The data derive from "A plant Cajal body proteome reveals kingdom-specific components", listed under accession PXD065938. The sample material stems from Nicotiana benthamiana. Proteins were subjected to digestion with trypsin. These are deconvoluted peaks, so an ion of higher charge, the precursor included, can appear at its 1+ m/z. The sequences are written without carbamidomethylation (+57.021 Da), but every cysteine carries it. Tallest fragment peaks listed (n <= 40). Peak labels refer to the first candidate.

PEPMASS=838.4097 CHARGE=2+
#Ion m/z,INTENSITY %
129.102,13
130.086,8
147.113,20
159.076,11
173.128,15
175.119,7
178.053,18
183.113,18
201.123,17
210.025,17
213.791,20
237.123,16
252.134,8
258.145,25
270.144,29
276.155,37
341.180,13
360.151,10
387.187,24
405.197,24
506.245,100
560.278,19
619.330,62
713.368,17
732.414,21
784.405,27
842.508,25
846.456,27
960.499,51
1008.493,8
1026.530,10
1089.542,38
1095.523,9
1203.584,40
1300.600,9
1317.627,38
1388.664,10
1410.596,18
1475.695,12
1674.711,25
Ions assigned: y1+ at 147.113; y2+ at 276.155; y3+ at 405.197; y4+ at 506.245; y5+ at 619.330; y6+ at 732.414; y7+ at 846.456; y8+ at 960.499; y9+ at 1089.542; y10+ at 1203.584; y11+ at 1317.627; y12+ at 1388.664; y13+ at 1475.695; b2+ at 201.123; y1-H2O+ at 129.102; y1-NH3+ at 130.086; y2-H2O+ at 258.145; y3-H2O+ at 387.187; y11-NH3+ at 1300.600; b2-H2O+ at 183.113; b3-H2O+ at 270.144; b4-H2O+ at 341.180; a2+ at 173.128; int SA at 159.076; int SSAN at 360.151
Putative peptide: ISSANNENNLLTEEK - secure, 99%
Formula: C68H114N20O29
Precursor mass error: -0.7 ppm
Cleavage: one end was not made by the enzyme